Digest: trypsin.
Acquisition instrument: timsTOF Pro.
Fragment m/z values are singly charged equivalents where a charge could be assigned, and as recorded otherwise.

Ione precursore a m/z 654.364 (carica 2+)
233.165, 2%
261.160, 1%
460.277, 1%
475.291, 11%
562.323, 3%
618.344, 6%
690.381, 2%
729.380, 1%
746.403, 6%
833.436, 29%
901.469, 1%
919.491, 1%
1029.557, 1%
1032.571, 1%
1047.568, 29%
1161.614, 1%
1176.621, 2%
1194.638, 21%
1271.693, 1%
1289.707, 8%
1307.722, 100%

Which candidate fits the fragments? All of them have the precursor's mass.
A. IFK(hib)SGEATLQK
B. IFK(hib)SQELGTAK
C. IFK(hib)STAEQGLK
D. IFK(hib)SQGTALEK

D, IFK(hib)SQGTALEK. Match counts for b and y ions: 8 for A, 10 for B, 8 for C and 13 for D.

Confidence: probable, 90%
Peak annotations:
1307.72: parent
833.44: y8
1047.57: y9
1194.64: y10
475.29: b3
746.40: y7
618.34: y6
562.32: b4
1176.62: y10-H2O
233.17: a2
690.38: b5
261.16: b2
919.49: b8
1029.56: y9-H2O
460.28: y4
1161.61: b10
1032.57: b9